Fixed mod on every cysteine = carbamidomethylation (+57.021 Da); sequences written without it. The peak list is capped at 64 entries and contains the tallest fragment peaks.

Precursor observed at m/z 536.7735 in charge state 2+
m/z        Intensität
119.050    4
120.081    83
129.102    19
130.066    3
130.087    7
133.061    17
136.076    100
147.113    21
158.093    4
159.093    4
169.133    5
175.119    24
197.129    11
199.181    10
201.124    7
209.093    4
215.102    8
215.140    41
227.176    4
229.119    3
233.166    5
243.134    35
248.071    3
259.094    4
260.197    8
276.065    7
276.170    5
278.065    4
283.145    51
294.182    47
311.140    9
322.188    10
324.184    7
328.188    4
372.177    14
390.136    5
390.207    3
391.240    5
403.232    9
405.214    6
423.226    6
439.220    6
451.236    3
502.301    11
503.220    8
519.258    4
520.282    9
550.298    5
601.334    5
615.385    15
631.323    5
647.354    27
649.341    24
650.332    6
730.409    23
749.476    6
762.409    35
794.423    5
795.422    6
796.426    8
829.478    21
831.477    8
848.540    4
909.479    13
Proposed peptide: YFIEEMLK - near certain
Modifications: none
Precursor mass error: +1.3 ppm
Explained intensity: 44%
Backbone bonds with an ion: 6 of 7
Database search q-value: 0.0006
Organism: Bombyx mori
Order taken from the database: I3-E4
Assignments:
mz,ion
147.113,y1
260.197,y2
391.240,y3
520.282,y4
762.409,y6
909.479,y7
311.140,b2
129.102,y1-H2O
130.087,y1-NH3
283.145,a2
372.177,internal IEE
390.136,internal EEM
390.207,internal FIE
503.220,internal IEEM
120.081,imm(F)
136.076,imm(Y)
Likely co-fragmented peptide: EIVDLVLDR/2 at m/z 536.31, with y1 175.119, b2 243.134, y3 403.232, y4 502.301, y5 615.385, y6 730.409, y7 829.478

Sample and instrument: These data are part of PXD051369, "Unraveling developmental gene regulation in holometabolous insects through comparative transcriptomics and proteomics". Sampled organism(s): Bombyx mori. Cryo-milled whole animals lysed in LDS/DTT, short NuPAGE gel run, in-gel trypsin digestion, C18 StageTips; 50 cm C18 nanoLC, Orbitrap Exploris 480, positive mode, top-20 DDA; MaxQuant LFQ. Sample conditions: material: whole animal; time: pupa, day 3 post-pupation; stage: pupa. Digestion enzyme: trypsin. Instrument: Orbitrap Exploris 480 (fragmentation by HCD).